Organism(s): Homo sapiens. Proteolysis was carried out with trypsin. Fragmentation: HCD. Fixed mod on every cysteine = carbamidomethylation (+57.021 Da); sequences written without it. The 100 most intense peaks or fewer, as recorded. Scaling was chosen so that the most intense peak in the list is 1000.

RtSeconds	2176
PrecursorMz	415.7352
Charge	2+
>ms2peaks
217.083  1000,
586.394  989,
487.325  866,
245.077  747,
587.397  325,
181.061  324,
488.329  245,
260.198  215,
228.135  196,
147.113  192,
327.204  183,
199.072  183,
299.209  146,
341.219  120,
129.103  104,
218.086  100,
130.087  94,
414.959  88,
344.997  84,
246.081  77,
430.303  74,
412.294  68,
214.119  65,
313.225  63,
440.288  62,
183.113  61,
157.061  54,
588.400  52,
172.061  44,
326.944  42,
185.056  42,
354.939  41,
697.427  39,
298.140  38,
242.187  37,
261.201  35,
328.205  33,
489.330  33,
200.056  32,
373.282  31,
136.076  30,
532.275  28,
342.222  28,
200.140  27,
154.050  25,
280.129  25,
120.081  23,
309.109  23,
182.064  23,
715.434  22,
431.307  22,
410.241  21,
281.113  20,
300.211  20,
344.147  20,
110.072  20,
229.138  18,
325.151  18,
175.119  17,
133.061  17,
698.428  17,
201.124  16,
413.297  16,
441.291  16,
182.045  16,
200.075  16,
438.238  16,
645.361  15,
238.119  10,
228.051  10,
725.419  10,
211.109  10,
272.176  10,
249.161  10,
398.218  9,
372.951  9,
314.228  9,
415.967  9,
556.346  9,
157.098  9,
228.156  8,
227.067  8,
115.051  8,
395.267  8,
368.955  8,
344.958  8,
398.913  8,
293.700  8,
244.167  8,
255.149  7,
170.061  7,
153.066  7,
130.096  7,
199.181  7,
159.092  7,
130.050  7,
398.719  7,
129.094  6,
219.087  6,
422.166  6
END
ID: N[+0.9840]EVGGLIK 0.99
Modified residues: deamidation on N1 | Intensity explained: 76% | Bonds covered: 7 of 7 | Protein match: Tryptophan 5-hydroxylase 1 (TPH1, P17752) | Protein positions: 26-33 | Organism: Homo sapiens
Assignments: GG internal 115.051, y(1)-H2O 129.103, y(1)-NH3 130.087, y(1) 147.113, VG internal 157.098, VGG internal 214.119, a(2) 217.083, a(2) 13C 218.086, a(2) 13C2 219.087, b(2)-H2O 227.067, b(2)-NH3 228.051, GGL internal 228.135, GGL internal 13C 229.138, y(2)-H2O 242.187, y(5)²⁺ 244.167, b(2) 245.077, b(2) 13C 246.081, y(2) 260.198, y(2) 13C 261.201, y(6)²⁺ 293.700, VGGL internal 327.204, VGGL internal 13C 328.205, GGLI internal 341.219, GGLI internal 13C 342.222, b(3) 344.147, y(3) 373.282, y(4)-H2O 412.294, y(4)-H2O 13C 413.297, y(4) 430.303, y(4) 13C 431.307, y(5) 487.325, y(5) 13C 488.329, y(5) 13C2 489.330, y(6) 586.394, y(6) 13C 587.397, y(6) 13C2 588.400, y(7)-H2O 697.427, y(7)-H2O 13C 698.428, y(7) 715.434